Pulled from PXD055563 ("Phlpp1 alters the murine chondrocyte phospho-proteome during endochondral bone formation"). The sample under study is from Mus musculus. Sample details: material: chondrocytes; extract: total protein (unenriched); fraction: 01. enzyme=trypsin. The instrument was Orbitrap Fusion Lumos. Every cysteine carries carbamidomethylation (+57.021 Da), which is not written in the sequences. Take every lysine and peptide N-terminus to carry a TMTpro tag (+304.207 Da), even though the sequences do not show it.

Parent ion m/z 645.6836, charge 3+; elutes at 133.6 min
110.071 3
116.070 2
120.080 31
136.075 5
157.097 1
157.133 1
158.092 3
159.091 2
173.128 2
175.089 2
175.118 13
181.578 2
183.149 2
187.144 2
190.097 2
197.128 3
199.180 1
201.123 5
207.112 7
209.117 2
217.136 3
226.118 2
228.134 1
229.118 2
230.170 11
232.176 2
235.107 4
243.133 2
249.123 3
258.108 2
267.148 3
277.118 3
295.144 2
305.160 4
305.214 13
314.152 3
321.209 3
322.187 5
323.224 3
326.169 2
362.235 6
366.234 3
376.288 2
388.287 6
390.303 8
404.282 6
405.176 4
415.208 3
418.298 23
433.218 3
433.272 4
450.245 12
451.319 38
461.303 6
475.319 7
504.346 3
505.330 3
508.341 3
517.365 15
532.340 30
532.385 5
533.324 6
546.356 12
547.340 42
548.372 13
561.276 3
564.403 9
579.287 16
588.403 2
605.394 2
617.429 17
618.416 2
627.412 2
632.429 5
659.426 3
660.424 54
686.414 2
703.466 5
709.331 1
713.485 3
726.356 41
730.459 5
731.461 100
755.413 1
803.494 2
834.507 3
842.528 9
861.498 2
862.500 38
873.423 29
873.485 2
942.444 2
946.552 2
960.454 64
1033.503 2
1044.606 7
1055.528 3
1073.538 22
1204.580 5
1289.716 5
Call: LELAMLSFFEQFR, very high, 99%
Modifications: only the fixed ones | Molecular formula: C85[13C]7H140N18[15N]2O23S | Error: -0.3 ppm | Share of listed intensity explained: 66% | Bond coverage: 12 of 12 | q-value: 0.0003 | Protein match: Exportin-7 (Xpo7, Q9EPK7) | Protein positions: 546-558 | Measured neutral mass: 1934.029 Da | Stretches of unproven order: none
Matched peaks: 175.118 -> y1 | 322.187 -> y2 | 450.245 -> y3 | 579.287 -> y4 | 726.356 -> y5 | 873.423 -> y6 | 960.454 -> y7 | 1073.538 -> y8 | 1204.580 -> y9 | 418.298 -> b1 | 547.340 -> b2 | 660.424 -> b3 | 731.461 -> b4 | 862.500 -> b5 | 158.092 -> y1-NH3 | 305.160 -> y2-NH3 | 433.218 -> y3-NH3 | 561.276 -> y4-H2O | 709.331 -> y5-NH3 | 942.444 -> y7-H2O | 1055.528 -> y8-H2O | 1044.606 -> b7-H2O | 390.303 -> a1 | 632.429 -> a3 | 703.466 -> a4 | 834.507 -> a5 | 173.128 -> int LS-CO | 201.123 -> int LS | 207.112 -> int SF-CO | 235.107 -> int SF | 243.133 -> int EL | 249.123 -> int FE-CO | 258.108 -> int EQ | 267.148 -> int FF-CO | 277.118 -> int FE | 295.144 -> int FF | 405.176 -> int FEQ | 120.080 -> Imm-F | 305.214 -> intact tag